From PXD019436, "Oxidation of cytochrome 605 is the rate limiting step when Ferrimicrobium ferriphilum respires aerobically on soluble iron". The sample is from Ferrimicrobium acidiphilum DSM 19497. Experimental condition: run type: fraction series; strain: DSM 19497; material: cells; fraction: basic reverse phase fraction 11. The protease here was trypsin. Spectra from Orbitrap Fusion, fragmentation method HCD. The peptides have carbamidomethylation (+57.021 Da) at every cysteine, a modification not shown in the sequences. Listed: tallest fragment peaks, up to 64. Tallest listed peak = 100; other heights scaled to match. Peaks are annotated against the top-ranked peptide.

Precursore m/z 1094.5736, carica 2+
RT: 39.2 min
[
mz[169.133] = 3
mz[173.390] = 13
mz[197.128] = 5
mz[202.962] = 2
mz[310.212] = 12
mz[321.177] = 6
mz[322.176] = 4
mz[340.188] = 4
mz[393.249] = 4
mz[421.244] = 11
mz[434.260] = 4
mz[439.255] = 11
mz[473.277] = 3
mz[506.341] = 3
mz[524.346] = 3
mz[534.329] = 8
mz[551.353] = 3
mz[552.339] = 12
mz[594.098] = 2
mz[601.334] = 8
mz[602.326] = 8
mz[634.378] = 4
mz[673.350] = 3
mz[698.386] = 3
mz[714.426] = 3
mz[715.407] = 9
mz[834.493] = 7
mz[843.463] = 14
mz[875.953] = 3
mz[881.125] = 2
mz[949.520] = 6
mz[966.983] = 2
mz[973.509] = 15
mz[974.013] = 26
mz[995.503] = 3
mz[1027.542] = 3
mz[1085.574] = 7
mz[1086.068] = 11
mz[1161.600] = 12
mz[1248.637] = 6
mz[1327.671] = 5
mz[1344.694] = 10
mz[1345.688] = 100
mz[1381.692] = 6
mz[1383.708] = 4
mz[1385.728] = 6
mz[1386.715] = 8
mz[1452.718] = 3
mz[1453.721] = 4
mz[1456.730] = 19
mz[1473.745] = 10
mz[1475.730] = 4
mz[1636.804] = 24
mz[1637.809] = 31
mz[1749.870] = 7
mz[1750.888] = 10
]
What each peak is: 169.133 internal PV-CO | 197.128 internal PV | 310.212 internal LPV | 321.177 y(3) | 322.176 b(3)-H2O | 340.188 b(3) | 421.244 b(4)-H2O | 434.260 y(4) | 439.255 b(4) | 473.277 internal PVIY | 524.346 a(5) | 534.329 b(5)-H2O | 552.339 b(5) | 601.334 internal PVIYQ | 634.378 y(6) | 673.350 y(13)++ | 698.386 internal PVIYQP | 715.407 b(6) | 834.493 y(8) | 843.463 b(7) | 949.520 y(9) | 973.509 y(18)++ | 974.013 y(18)++ 13C | 1027.542 b(9) | 1085.574 p-H2O++ | 1086.068 p-NH3++ | 1161.600 y(11) | 1248.637 y(12) | 1327.671 y(13)-H2O | 1345.688 y(13) | 1456.730 y(14)-NH3 | 1473.745 y(14) | 1636.804 y(15) | 1637.809 y(15) 13C
Call: Q[+0.9840]LPVIYQPSPDN[+0.9840]SISLISSK (confidence 99%)
Mods: deamidation on Q1 and deamidation on N12 | Theoretical neutral mass: 2187.1311 Da | Share of listed intensity explained: 79% | Protein: Periplasmic oligopeptide-binding protein (oppA, A0A0D8FXN5) | Taxon: Ferrimicrobium acidiphilum | Observed mass: 2187.133 Da